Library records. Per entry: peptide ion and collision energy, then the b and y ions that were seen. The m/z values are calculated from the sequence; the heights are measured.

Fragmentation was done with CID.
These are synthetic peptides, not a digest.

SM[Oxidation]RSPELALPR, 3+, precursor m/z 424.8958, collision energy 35
136.589 1 y2^2+
175.119 5 y1
193.132 2 y3^2+
196.092 1 b3^2+
228.650 2 y4^2+
235.075 2 b2
239.608 2 b4^2+
272.172 36 y2
285.192 21 y5^2+
288.134 9 b5^2+
349.713 1 y6^2+
352.655 54 b6^2+
385.256 59 y3
391.176 6 b3
398.240 7 y7^2+
409.197 65 b7^2+
441.756 1 y8^2+
444.716 42 b8^2+
456.293 100 y4
478.208 9 b4
501.258 13 b9^2+
519.806 17 y9^2+
549.784 3 b10^2+
569.377 39 y5
575.261 1 b5
593.324 3 y10^2+
698.420 3 y6
704.303 24 b6
795.472 1 y7
817.387 4 b7
882.504 1 y8
888.424 3 b8
1001.508 1 b9

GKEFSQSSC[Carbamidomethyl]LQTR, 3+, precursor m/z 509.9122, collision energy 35
158.087 2 b3^2+
175.119 15 y1
186.124 12 b2
202.616 3 y3^2+
259.158 15 y4^2+
275.137 3 b5^2+
276.167 38 y2
315.166 5 b3
339.166 58 b6^2+
339.174 58 y5^2+
382.682 36 b7^2+
382.690 36 y6^2+
404.225 91 y3
426.198 52 b8^2+
426.206 52 y7^2+
462.235 36 b4
490.235 31 y8^2+
517.309 78 y4
533.751 22 y9^2+
549.267 32 b5
562.756 29 b10^2+
607.285 10 y10^2+
626.785 19 b11^2+
671.806 9 y11^2+
677.309 100 b12^2+
677.325 100 b6
677.340 100 y5
735.854 4 y12^2+
764.357 35 b7
764.372 35 y6
851.389 26 b8
851.404 26 y7
979.463 1 y8
1011.420 4 b9
1066.495 1 y9
1124.504 2 b10

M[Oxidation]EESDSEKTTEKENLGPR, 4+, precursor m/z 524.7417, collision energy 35
175.119 2 y1
221.642 1 y4^2+
272.172 6 y2
277.085 6 b2
329.193 19 y3
343.185 3 y6^2+
348.521 2 y9^3+
382.203 2 y10^3+
406.128 7 b3
407.233 6 y7^2+
424.902 9 y11^3+
442.277 9 y4
467.916 12 y12^3+
471.201 7 b12^3+
471.754 91 y8^2+
493.160 31 b4
496.927 96 y13^3+
514.216 5 b13^3+
535.269 7 y14^3+
552.230 2 b14^3+
556.320 11 y5
564.280 100 y15^3+
572.801 23 y10^2+
577.730 1 b10^2+
589.924 4 b15^3+
607.294 89 y16^3+
608.187 46 b5
608.932 5 b16^3+
636.849 8 y11^2+
642.251 2 b11^2+
650.308 26 y17^3+
685.363 7 y6
695.219 1 b6
701.370 3 y12^2+
706.298 1 b12^2+
744.886 3 y13^2+
802.400 4 y14^2+
813.458 2 y7
824.261 3 b7
845.916 2 y15^2+
884.383 1 b15^2+
910.437 1 y16^2+
912.894 1 b16^2+
942.500 1 y8
952.356 1 b8
961.420 1 b17^2+
1043.548 1 y9
1053.404 1 b9
1144.596 1 y10
1154.452 1 b10
1283.494 1 b11

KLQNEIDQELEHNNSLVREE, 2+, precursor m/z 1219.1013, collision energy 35
370.245 1 b3
433.204 11 y3
484.288 2 b4
532.273 7 y4
606.317 1 b10^2+
613.330 6 b5
645.357 8 y5
670.334 1 y11^2+
726.414 11 b6
732.389 17 y6
739.368 1 b12^2+
796.389 2 b13^2+
798.884 2 y13^2+
841.441 83 b7
846.432 22 y7
853.411 1 b14^2+
856.398 2 y14^2+
896.927 1 b15^2+
912.940 2 y15^2+
953.469 3 b16^2+
960.474 47 y8
969.500 9 b8
977.461 1 y16^2+
1003.003 3 b17^2+
1034.483 10 y17^2+
1081.053 30 b18^2+
1097.533 100 y9
1098.512 68 y18^2+
1098.543 68 b9
1145.575 50 b19^2+
1155.054 33 y19^2+
1211.627 1 b10
1226.576 22 y10
1339.660 39 y11
1340.669 52 b11
1468.703 20 y12
1477.728 24 b12
1591.771 12 b13
1596.761 81 y13
1705.814 8 b14
1711.788 33 y14
1792.846 3 b15
1824.872 15 y15
1905.930 4 b16
1953.915 5 y16